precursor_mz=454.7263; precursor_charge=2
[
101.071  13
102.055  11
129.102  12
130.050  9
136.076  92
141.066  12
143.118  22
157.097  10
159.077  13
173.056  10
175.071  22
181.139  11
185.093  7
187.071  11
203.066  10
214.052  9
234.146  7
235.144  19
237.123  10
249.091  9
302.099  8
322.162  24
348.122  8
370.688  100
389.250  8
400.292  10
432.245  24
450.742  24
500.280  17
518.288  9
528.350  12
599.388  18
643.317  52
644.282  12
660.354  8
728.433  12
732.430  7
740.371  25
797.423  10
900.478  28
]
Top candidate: TM[Oxidation]IDPTSK [90%]
Molecular formula: C37H65N9O15S
Calculated monoisotopic mass: 907.4321 Da
Precursor mass error: +6.6 ppm
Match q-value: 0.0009
Source protein: Beta-parvin (PARVB, Q9HBI1)
Location: 74-81
Species: Homo sapiens
Order not shown by the fragments: T1-M2, I3-D4, P5-T6, S7-K8
Ion assignments: [(234.146, "y2"), (432.245, "y4"), (660.354, "y6"), (249.091, "b2"), (129.102, "y1-18"), (322.162, "y6-17^2+"), (185.093, "b2-64")]

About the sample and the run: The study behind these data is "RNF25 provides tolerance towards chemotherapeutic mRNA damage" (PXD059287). This sample is of Homo sapiens origin. Conditions of this sample: strain: HAP1; material: cells; dose: 5 µM; time: 4 hours; extract: diGly (ubiquitin remnant) peptide enrichment. Enzyme: trypsin. Spectra were recorded on Q Exactive Plus using HCD fragmentation.